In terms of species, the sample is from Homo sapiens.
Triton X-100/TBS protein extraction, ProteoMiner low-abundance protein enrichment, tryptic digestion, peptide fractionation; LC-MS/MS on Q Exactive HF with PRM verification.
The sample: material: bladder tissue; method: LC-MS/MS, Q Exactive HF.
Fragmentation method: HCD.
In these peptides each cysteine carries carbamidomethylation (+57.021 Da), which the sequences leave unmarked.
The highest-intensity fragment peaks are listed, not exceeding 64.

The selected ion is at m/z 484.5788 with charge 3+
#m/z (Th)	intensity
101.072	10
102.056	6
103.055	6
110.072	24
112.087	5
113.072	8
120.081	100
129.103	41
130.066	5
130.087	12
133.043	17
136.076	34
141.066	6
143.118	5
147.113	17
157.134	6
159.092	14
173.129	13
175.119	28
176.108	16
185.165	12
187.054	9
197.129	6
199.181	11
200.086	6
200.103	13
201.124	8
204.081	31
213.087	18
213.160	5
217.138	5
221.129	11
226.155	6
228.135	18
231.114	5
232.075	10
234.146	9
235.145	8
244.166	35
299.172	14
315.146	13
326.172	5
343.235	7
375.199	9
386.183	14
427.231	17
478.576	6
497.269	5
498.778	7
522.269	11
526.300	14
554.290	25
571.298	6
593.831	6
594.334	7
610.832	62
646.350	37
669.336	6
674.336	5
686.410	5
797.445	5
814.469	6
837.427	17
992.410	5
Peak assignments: 102.056 Imm-E | 112.087 Imm-R-17 | 120.081 Imm-F | 133.043 a1 | 175.119 y1 | 204.081 a2 | 228.135 internal-LN | 232.075 b2 | 299.172 internal-ALN | 375.199 y3 | 478.576 prec-18^3 | 497.269 y8^2 | 522.269 y4 | 554.290 y9^2 | 610.832 y10^2 | 646.350 y11^2 | 669.336 y5 | 837.427 y7
Candidate: CALNRPAFFAER 0.99
Mods: only the fixed ones | Calculated mass: 1450.7140 Da | Precursor neutral mass: 1450.715 Da | Order taken from the database: P6-A7, A10-E11